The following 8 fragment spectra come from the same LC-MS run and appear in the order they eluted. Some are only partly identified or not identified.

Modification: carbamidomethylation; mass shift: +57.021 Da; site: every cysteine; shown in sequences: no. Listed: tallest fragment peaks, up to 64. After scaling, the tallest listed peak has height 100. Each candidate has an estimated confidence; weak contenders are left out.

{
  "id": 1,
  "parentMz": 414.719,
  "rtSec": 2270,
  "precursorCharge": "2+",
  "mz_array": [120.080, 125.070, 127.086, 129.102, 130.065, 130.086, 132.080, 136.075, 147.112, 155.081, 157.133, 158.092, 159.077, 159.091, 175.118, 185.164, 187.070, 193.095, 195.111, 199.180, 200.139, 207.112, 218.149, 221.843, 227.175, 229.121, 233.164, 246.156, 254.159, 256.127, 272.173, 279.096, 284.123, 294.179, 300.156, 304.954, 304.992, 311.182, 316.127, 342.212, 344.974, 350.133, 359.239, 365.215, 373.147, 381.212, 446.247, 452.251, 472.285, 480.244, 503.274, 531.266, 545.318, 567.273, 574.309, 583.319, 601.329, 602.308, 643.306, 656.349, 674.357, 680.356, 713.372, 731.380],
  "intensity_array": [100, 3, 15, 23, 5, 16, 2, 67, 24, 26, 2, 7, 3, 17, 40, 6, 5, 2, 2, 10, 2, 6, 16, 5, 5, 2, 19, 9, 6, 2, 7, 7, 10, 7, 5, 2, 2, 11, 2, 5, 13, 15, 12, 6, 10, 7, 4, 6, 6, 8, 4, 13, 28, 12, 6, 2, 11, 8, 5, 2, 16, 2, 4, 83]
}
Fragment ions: 127.086 [a2+] | 155.081 [b2+] | 158.092 [y1-NH3+] | 159.091 [imm W] | 175.118 [y1+] | 246.156 [y2+] | 256.127 [a3+] | 284.123 [b3+] | 342.212 [y3-NH3+] | 359.239 [y3+] | 373.147 [int. GEW] | 545.318 [y4+] | 656.349 [y5-H2O+] | 674.357 [y5+] | 713.372 [y6-H2O+] | 731.380 [y6+]
Possible identities:
* PGEWLAR (confident)
Modifications: none | Elemental formula: C38H57N11O10 | Organism: Mus musculus | Observed mass: 827.423 Da

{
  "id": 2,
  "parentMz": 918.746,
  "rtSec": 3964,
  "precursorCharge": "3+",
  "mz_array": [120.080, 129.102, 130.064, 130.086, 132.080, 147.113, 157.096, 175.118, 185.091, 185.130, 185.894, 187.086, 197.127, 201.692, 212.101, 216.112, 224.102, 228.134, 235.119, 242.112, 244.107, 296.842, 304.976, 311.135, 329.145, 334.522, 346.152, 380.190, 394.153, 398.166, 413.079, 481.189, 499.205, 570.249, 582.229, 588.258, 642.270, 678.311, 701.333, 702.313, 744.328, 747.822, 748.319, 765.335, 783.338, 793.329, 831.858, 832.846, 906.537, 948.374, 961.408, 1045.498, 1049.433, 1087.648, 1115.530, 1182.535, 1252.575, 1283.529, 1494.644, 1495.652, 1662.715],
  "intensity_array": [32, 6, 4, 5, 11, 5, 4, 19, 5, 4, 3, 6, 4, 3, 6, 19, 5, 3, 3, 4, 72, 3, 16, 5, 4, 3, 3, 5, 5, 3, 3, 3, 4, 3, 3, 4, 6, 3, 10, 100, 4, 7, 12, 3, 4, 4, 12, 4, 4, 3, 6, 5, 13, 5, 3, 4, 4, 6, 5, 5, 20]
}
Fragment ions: 120.080 [imm F] | 157.096 [int. PS-CO] | 175.118 [y1+] | 185.091 [int. PS] | 212.101 [int. PN] | 216.112 [a2+] | 224.102 [int. PSG-H2O] | 235.119 [int. PH] | 242.112 [int. PSG] | 244.107 [b2+] | 329.145 [int. PSGS] | 380.190 [int. PAPN] | 582.229 [int. PHTMD] | 642.270 [y12++] | 702.313 [y7+] | 747.822 [y14++] | 748.319 [y14++ iso1] | 783.338 [y15++] | 831.858 [y16++] | 948.374 [y9+] | 1049.433 [y10+] | 1283.529 [y12+] | 1494.644 [y14+] | 1495.652 [y14+ iso1] | 1662.715 [y16+]
Possible identities:
* GWFPSGSSTALPAPNPHTMDPGSGNDR via the M+1 peak (probable)
Modifications: none | Elemental formula: C118H173N35O40S | Observed mass: 2753.216 Da (M+1 peak)

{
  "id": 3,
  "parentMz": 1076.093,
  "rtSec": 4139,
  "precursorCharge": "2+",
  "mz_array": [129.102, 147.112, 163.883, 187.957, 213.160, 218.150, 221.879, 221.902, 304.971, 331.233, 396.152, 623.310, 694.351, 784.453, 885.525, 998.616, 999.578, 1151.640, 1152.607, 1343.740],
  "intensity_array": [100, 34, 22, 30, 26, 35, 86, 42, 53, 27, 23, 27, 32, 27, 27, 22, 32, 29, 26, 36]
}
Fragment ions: 129.102 [y1-H2O+] | 147.112 [y1+] | 218.150 [y2+] | 331.233 [y3+] | 396.152 [int. EHE] | 623.310 [b5+] | 694.351 [b6+] | 784.453 [y8+]
Possible identities:
* KVEHEALGSSLLTGPEGLLAK via the M+2 peak (probable)
Modifications: none | Elemental formula: C95H161N25O31 | Organism: Mus musculus | Observed mass: 2150.171 Da (M+2 peak)

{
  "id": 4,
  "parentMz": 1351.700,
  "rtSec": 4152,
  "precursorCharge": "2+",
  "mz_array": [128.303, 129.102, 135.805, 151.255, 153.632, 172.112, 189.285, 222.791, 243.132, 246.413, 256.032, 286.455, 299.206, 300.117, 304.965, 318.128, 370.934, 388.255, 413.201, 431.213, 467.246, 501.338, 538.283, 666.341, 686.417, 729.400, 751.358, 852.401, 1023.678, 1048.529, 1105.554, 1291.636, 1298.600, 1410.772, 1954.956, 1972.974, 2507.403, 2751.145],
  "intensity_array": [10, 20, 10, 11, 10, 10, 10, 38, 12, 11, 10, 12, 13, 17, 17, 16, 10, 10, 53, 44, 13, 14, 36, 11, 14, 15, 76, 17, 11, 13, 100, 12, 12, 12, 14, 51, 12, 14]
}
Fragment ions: 129.102 [y1-H2O+] | 299.206 [int. LGK] | 300.117 [b3-H2O+] | 318.128 [b3+] | 413.201 [b4-H2O+] | 431.213 [b4+] | 729.400 [b7+] | 751.358 [y7+] | 852.401 [y8+] | 1048.529 [y10+] | 1105.554 [y11+] | 1291.636 [y13+] | 1410.772 [b14+] | 1954.956 [y20-H2O+] | 1972.974 [y20+]
Possible identities:
* ETSLLGKPVLGLSDAN[Deamidated]GPVTPSTSTMK via the M+1 peak (probable)
Modifications: deamidation on N16 | Elemental formula: C116H197N29O42S | Organism: Mus musculus | Observed mass: 2701.385 Da (M+1 peak)

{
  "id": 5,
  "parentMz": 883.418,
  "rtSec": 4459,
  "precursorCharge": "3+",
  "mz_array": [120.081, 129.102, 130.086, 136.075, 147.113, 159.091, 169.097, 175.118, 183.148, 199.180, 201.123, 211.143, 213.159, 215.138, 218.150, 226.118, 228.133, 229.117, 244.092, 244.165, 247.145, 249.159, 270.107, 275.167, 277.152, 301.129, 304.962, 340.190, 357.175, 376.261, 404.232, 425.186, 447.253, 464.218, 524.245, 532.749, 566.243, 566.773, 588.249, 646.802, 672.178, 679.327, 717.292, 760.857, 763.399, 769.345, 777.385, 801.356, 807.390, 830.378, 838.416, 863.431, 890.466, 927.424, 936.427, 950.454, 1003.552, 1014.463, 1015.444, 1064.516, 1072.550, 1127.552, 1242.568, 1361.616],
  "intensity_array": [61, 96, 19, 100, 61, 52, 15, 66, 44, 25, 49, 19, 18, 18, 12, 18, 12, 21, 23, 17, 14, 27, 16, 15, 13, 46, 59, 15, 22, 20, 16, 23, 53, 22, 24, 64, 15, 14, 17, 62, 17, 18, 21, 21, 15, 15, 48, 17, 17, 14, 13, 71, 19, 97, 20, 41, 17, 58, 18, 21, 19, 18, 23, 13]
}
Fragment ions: 129.102 [y1-H2O+] | 130.086 [y1-NH3+] | 136.075 [imm Y] | 147.113 [y1+] | 301.129 [b2+] | 357.175 [int. QLD] | 425.186 [y3+] | 464.218 [y7++] | 532.749 [b8++] | 566.243 [b4+] | 588.249 [y4+] | 646.802 [b10++] | 679.327 [b5+] | 717.292 [y5+] | 760.857 [b12++] | 807.390 [b6+] | 830.378 [y6+] | 863.431 [y7-CH4SO+] | 927.424 [y7+] | 936.427 [b7+] | 1014.463 [y8+] | 1127.552 [y9+] | 1242.568 [y10+]
Possible identities:
* YHQHLQEQLDLDLSPLEYM[Oxidation]MK via the M+1 peak (possible)
* YHQHLQEQLDLDLSPLEYMM[Oxidation]K via the M+1 peak (possible)
Organism: Mus musculus | Observed mass: 2647.232 Da (M+1 peak)

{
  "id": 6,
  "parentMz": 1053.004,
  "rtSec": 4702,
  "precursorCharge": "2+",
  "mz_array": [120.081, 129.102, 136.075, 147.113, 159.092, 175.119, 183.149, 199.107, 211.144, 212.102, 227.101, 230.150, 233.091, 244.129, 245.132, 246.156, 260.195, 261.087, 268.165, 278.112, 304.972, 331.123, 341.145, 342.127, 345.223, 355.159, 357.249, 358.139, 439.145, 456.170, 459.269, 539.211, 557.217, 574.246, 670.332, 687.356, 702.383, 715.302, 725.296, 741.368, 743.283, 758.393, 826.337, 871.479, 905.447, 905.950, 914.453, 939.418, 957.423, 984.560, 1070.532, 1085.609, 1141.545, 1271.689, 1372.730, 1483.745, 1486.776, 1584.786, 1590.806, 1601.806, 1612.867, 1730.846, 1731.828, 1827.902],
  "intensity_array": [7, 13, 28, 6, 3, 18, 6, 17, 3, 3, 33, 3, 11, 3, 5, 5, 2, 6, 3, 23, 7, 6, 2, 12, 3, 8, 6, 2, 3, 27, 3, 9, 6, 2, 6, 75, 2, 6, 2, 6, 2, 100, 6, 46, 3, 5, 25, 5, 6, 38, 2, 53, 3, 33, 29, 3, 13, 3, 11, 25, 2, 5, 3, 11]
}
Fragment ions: 136.075 [imm Y] | 159.092 [imm W] | 175.119 [y1+] | 199.107 [int. PE-CO] | 212.102 [int. NP] | 227.101 [int. PE] | 246.156 [y2+] | 261.087 [b2-NH3+] | 278.112 [b2+] | 331.123 [int. N[Deamidated]NT] | 341.145 [int. NPE] | 342.127 [int. PEN[Deamidated]] | 345.223 [y3+] | 358.139 [b3-NH3+] | 456.170 [int. NPEN[Deamidated]] | 459.269 [y4+] | 557.217 [int. PEN[Deamidated]NT] | 670.332 [y6-NH3+] | 687.356 [y6+] | 741.368 [y7-NH3+] | 758.393 [y7+] | 871.479 [y8+] | 905.447 [y16-H2O++] | 905.950 [y16-H2O++ iso1] | 914.453 [y16++] | 984.560 [y9+] | 1085.609 [y10+] | 1271.689 [y11+] | 1372.730 [y12+] | 1486.776 [y13+] | 1584.786 [y14-NH3+] | 1601.806 [y14+] | 1730.846 [y15+] | 1827.902 [y16+]
Possible identities:
* YNPEN[Deamidated]NTWTLIAPMNVAR (probable)
Modifications: deamidation on N5 | Elemental formula: C93H141N25O29S | Organism: Mus musculus | Observed mass: 2103.993 Da

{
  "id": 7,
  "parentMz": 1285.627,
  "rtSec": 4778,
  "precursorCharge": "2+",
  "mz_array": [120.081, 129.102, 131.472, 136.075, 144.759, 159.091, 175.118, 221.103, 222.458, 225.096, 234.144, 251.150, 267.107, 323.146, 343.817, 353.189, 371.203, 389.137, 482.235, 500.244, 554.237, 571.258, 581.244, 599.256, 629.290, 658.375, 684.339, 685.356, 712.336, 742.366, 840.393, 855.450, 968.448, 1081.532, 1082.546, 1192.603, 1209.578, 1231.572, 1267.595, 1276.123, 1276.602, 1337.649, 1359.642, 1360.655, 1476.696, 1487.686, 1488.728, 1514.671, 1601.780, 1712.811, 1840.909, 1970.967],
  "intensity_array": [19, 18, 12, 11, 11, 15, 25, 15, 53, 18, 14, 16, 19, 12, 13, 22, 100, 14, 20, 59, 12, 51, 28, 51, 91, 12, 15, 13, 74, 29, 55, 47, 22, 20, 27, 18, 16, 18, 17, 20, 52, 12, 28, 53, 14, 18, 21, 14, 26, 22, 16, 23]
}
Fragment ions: 120.081 [imm F] | 129.102 [y1-H2O+] | 225.096 [int. HS] | 234.144 [y2+] | 251.150 [int. HL] | 267.107 [int. EH] | 323.146 [int. ANH] | 353.189 [y3-H2O+] | 371.203 [y3+] | 482.235 [y4-H2O+] | 500.244 [y4+] | 571.258 [a5+] | 581.244 [b5-H2O+] | 599.256 [b5+] | 629.290 [y5+] | 684.339 [a6+] | 712.336 [b6+] | 742.366 [y6+] | 840.393 [b7+] | 855.450 [y7+] | 968.448 [b8+] | 1081.532 [b9+] | 1209.578 [b10+] | 1231.572 [y10+] | 1276.123 [prec-NH3++] | 1337.649 [b12+] | 1359.642 [y12+] | 1360.655 [y12+ iso1] | 1487.686 [y13+]
Possible identities:
* EFANHLQQLQGAFNDLIEEHSK via the M+2 peak (confident)
Modifications: none | Elemental formula: C113H170N32O37 | Organism: Mus musculus | Observed mass: 2569.239 Da (M+2 peak)

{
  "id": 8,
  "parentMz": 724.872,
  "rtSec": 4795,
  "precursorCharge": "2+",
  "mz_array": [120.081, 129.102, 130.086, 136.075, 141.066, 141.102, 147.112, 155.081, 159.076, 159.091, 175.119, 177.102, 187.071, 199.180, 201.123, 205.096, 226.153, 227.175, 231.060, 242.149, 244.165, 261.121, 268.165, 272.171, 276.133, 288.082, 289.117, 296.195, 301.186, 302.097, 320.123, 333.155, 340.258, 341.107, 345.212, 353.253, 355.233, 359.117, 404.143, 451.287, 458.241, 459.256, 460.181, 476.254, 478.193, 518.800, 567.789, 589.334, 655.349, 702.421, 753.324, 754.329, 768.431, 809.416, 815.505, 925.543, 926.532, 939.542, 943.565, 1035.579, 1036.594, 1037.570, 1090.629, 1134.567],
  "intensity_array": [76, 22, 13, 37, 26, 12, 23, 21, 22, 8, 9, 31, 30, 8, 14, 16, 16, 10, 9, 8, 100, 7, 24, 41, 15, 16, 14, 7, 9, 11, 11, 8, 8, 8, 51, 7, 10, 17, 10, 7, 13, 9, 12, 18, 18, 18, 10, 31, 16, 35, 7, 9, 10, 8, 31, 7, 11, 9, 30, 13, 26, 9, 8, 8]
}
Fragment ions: 120.081 [imm F] | 129.102 [y1-H2O+] | 130.086 [y1-NH3+] | 147.112 [y1+] | 159.076 [a2+] | 177.102 [int. GF-CO] | 187.071 [b2+] | 199.180 [int. LL-CO] | 205.096 [int. GF] | 226.153 [y2-H2O+] | 227.175 [int. LL] | 231.060 [int. DD] | 242.149 [int. QL] | 244.165 [y2+] | 276.133 [int. FQ] | 288.082 [int. DDG] | 302.097 [b3+] | 320.123 [int. DGF] | 333.155 [int. GFQ] | 340.258 [int. LLL] | 341.107 [b4-H2O+] | 345.212 [y3+] | 355.233 [int. QLL] | 359.117 [b4+] | 458.241 [y4-H2O+] | 476.254 [y4+] | 589.334 [y5+] | 702.421 [y6+] | 815.505 [y7+] | 925.543 [y8-H2O+] | 926.532 [y8-NH3+] | 943.565 [y8+] | 1090.629 [y9+]
Possible identities:
* ADDGFQLLLMTPK (confident)
Modifications: none | Elemental formula: C65H105N15O20S | Organism: Mus musculus | Observed mass: 1447.729 Da

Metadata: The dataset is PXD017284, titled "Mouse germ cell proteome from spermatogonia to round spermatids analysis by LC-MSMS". Organism(s): Mus musculus. Sample conditions: material: male germ cells; fraction: fraction 3. Peptides were generated by digestion with trypsin. MS/MS on Q Exactive HF, fragmentation by HCD.